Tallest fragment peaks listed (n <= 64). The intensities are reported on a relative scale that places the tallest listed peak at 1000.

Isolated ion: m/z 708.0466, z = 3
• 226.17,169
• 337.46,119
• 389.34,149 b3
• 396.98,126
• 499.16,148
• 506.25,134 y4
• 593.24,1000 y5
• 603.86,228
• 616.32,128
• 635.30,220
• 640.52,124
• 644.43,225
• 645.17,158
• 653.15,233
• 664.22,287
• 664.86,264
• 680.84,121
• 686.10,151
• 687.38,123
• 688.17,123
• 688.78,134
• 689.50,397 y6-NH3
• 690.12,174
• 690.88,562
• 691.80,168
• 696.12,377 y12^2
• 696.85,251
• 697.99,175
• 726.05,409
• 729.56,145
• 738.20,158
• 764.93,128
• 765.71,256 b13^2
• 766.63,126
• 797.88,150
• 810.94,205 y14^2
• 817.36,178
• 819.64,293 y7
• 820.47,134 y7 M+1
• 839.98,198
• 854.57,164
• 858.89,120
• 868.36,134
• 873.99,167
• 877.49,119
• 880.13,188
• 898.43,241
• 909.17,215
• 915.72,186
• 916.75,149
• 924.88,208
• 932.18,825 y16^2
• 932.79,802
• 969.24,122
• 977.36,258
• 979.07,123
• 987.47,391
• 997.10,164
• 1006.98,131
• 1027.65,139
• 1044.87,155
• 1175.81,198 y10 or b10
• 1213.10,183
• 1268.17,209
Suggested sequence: MQEITKESIDKILSAYPR
Estimated confidence: 90%
Lower-ranked matches: none found
Modified residues: none | Chemical formula: C93H156N24O30S | Theoretical neutral mass: 2121.1140 Da | Precursor mass error: +1.9 ppm | Explained intensity: 27% | Cleavages seen: 7 of 17 | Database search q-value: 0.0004 | Protein's organism: Eubacterium maltosivorans | Neutral mass: 2121.118 Da | Order not shown by the fragments: M1-Q2, T5-K6, E7-K11, A15-R18

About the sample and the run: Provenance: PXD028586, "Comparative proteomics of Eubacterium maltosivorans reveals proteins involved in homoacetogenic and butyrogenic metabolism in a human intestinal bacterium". The specimen is from Eubacterium maltosivorans. The sample: material: cells; time: late exponential phase. Proteins were subjected to digestion with trypsin. Instrument: LTQ Orbitrap (fragmentation by CID). Fragment masses are of low resolution, good to about 0.5 m/z.